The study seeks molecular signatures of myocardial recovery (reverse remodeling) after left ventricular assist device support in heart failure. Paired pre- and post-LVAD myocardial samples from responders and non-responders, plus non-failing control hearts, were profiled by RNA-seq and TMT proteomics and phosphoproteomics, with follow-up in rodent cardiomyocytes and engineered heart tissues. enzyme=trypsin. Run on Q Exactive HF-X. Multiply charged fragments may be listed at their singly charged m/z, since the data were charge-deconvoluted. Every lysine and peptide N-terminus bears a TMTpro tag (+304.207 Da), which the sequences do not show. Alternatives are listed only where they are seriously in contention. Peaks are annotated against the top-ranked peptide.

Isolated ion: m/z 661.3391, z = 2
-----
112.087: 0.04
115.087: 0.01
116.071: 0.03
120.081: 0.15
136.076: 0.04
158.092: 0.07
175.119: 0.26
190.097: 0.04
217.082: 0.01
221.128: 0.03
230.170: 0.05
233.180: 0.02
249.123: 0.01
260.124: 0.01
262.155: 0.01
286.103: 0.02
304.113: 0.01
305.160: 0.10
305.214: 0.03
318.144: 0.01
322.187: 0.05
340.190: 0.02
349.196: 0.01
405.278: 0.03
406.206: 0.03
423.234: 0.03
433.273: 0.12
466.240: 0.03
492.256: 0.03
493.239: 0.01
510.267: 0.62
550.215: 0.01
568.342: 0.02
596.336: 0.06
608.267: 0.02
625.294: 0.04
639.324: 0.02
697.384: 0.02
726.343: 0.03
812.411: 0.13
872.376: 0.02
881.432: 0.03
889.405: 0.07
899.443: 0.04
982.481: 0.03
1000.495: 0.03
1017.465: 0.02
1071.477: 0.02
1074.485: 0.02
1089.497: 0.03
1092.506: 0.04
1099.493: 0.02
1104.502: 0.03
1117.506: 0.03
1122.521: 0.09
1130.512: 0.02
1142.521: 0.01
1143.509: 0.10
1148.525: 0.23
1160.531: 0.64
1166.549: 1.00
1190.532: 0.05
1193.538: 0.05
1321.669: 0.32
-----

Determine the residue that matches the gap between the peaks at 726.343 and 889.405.
Taking the difference yields 163.062, in agreement with tyrosine (Y), residue mass 163.063.

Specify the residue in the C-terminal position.
Arginine, written R.

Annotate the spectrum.
mz,ion
175.119,y1 +R
322.187,y2 +F
423.234,y3 +T
510.267,y4 +S
625.294,y5 +D
726.343,y6 +T
889.405,y7 +Y
433.273,b1 +Q
596.336,b2 +Y
697.384,b3 +T
812.411,b4 +D
899.443,b5 +S
1000.495,b6 +T
158.092,y1-NH3
305.160,y2-NH3
406.206,y3-NH3
492.256,y4-H2O
493.239,y4-NH3
608.267,y5-NH3
872.376,y7-NH3
881.432,b5-H2O
982.481,b6-H2O
405.278,a1
568.342,a2
1321.669,precursor
217.082,int TD
221.128,int TF-CO
249.123,int TF
286.103,int TDS-H2O
304.113,int TDS
112.087,immonium R-NH3
120.081,immonium F
136.076,immonium Y
305.214,whole tag

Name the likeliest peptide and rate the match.
- QYTDSTFR - near certain, 99%

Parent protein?
Ceruloplasmin (CP, P00450), residues 786 to 793.

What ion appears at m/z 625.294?
The signal at m/z 625.294 is annotated y5: the last 5 residues (DSTFR), charge 1+.

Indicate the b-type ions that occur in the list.
b1, b2, b3, b4, b5 and b6.